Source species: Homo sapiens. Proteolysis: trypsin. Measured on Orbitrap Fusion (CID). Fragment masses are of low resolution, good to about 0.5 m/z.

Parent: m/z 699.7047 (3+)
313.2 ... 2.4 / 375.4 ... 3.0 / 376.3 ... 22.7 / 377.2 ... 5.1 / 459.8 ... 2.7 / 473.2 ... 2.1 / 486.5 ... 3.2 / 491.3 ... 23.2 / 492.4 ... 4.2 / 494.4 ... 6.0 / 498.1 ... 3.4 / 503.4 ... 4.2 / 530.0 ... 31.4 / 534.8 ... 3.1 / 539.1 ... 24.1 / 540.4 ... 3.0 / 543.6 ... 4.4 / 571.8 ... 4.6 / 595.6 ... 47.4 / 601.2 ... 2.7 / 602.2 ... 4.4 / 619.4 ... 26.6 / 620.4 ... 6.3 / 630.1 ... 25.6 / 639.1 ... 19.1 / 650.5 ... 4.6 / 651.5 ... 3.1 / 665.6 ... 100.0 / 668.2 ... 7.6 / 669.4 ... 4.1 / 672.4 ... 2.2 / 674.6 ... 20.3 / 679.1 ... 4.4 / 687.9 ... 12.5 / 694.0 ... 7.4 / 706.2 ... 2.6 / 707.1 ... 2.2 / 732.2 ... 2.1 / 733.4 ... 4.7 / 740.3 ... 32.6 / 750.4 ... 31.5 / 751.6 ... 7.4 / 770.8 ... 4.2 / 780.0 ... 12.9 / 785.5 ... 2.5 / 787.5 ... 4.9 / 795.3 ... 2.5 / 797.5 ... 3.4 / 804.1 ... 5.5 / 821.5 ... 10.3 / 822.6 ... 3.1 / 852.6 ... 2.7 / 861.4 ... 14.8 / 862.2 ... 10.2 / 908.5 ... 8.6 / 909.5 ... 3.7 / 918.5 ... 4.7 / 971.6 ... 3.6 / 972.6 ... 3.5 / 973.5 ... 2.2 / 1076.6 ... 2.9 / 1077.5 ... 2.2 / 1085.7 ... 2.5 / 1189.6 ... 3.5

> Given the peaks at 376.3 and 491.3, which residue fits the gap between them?
The step is 115.0; aspartate (D) has residue mass 115.0 and matches it.

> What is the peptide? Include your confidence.
1) (tmt)-DTEVLMSALSAMQDK(tmt) - confident, 99%

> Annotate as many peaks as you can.
m/z 376.3: y1
m/z 377.2: y1 isotope
m/z 491.3: y2
m/z 492.4: y2 isotope
m/z 530.0: b8-H2O(2+)
m/z 539.1: b8(2+)
m/z 595.6: b9(2+)
m/z 619.4: y3
m/z 620.4: y3 isotope
m/z 630.1: b10-H2O(2+)
m/z 639.1: b10(2+)
m/z 665.6: b11-H2O(2+)
m/z 674.6: b11(2+)
m/z 733.4: y4-NH3
m/z 740.3: b12(2+)
m/z 750.4: y4
m/z 751.6: y4 isotope
m/z 787.5: b5
m/z 804.1: b13(2+)
m/z 821.5: y5
m/z 822.6: y5 isotope
m/z 861.4: b14(2+)
m/z 908.5: y6
m/z 909.5: y6 isotope
m/z 918.5: b6
m/z 1076.6: b8
m/z 1077.5: b8 isotope
m/z 1189.6: b9